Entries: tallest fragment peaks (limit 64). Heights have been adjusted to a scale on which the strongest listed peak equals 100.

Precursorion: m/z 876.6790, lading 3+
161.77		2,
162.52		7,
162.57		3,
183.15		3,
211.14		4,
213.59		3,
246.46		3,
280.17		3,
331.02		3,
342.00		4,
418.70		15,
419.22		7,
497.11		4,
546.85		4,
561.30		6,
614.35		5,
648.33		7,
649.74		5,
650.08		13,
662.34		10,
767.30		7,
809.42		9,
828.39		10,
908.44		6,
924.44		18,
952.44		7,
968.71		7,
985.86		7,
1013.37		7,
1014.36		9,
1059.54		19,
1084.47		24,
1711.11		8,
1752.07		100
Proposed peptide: TDHYSYMDMGDDLC[Carbamidomethyl]DFGSVGNTK, 90%
Chemical formula: C109H158N28O42S3
Intensity explained: 25%
Backbone bonds with an ion: 7 of 22
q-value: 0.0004
Observed mass: 2627.015 Da
Order taken from the database: T1-Y6, M7-D8, M9-L13, G17-V19, G20-K23
Ion assignments: y4 (419.22), b11-H2O++ (649.74), y7 (662.34), b6 (767.30), y8 (809.42), y9 (924.44), b8 (1013.37), y10 (1084.47)

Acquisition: The specimen is from Carassius carassius. Conditions of this sample: material: brain; extract: phosphopeptides (TiO2 enrichment). Digestion of the proteins employed trypsin. The instrument in this experiment was Q Exactive.